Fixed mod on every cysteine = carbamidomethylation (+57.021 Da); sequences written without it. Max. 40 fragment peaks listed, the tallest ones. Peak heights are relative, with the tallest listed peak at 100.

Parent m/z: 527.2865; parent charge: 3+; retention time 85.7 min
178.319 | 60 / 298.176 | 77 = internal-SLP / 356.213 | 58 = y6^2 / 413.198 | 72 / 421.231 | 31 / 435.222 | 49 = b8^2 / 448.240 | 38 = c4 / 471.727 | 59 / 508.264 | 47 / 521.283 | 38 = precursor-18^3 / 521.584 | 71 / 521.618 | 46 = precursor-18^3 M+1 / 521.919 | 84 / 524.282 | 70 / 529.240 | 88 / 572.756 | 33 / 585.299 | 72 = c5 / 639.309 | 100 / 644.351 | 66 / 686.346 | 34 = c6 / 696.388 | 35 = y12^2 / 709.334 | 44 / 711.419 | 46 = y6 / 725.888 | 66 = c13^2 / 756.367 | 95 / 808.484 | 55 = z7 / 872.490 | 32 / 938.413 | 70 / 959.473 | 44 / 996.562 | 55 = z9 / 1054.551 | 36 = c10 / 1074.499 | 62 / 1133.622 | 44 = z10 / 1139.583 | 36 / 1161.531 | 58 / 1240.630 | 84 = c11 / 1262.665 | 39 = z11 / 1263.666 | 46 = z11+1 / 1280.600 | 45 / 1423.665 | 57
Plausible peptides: {"TSLEHTSLPAWLPK": 0.99}
Modifications: none; Precursor error: -1.8 ppm; Backbone bonds with an ion: 10 of 13; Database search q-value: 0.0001; Order not fixed by the main ion series: T1-S2, P9-A10, L12-P13

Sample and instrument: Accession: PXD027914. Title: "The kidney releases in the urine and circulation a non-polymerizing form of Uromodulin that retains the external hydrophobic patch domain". Cleaved with trypsin. The spectra were recorded with EThcD fragmentation.